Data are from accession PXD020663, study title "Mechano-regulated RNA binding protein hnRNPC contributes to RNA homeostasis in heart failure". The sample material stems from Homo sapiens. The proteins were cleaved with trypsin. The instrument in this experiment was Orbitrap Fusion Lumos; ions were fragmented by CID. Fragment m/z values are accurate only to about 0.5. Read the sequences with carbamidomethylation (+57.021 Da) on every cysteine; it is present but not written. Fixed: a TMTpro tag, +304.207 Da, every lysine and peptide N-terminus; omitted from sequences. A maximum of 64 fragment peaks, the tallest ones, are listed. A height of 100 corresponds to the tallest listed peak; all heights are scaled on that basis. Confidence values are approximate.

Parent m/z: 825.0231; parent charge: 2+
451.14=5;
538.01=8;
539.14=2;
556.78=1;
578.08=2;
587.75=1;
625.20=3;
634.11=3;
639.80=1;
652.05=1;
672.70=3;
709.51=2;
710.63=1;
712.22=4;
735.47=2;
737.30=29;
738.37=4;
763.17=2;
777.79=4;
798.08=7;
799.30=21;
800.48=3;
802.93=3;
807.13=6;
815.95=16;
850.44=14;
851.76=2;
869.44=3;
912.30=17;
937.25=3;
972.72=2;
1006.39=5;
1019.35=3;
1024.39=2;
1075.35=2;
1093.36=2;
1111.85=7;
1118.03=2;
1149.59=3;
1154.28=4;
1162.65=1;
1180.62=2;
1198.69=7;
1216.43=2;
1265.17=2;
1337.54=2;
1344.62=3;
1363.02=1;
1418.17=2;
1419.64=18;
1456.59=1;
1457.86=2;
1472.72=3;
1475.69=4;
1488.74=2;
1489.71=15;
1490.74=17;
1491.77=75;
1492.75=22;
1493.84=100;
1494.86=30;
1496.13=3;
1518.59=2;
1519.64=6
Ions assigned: 451.14 y_1, 538.01 y_2, 625.20 y_3, 712.22 y_4, 799.30 y_5, 912.30 y_6, 737.30 b_1, 850.44 b_2, 1198.69 b_6, 1006.39 b_4-H2O, 815.95 p-H2O(2+), 539.14 y_2 iso1, 738.37 b_1 iso1, 800.48 y_5 iso1
Candidate sequences: {"KLSSSSK": 0.98}
Chemical formula: C54[13C]21H132N12[15N]6O21 | Theoretical neutral mass: 1648.0341 Da | Error: -1.5 ppm | Share of listed intensity explained: 26% | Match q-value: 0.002 | Taxon: Homo sapiens | Precursor neutral mass: 1648.032 Da